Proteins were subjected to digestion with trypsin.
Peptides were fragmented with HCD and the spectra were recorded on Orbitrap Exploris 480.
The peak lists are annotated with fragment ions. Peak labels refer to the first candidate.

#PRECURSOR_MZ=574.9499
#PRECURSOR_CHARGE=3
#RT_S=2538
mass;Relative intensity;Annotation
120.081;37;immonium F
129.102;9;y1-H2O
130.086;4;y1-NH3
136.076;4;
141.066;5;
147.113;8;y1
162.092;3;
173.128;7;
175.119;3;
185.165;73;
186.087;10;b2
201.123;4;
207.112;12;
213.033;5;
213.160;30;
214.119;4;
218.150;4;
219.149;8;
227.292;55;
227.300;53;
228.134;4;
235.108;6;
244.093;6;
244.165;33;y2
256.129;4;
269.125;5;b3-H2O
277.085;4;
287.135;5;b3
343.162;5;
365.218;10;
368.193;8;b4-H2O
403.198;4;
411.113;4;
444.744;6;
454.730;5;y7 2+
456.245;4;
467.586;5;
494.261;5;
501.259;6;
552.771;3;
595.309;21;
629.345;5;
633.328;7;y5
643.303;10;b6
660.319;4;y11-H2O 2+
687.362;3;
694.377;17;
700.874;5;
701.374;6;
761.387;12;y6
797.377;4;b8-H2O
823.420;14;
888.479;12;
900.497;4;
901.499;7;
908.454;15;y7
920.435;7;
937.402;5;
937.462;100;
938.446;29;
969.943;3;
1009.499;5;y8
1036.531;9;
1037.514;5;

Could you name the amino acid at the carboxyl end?
Lysine, written K.

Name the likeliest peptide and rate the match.
ANTVQEATFQM(ox)ELPK
How sure: 0.99
Competing matches: none

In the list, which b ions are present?
b2, b3 and b6.

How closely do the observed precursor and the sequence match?
Using the theoretical m/z of 574.9504, one obtains an error of -0.9 ppm.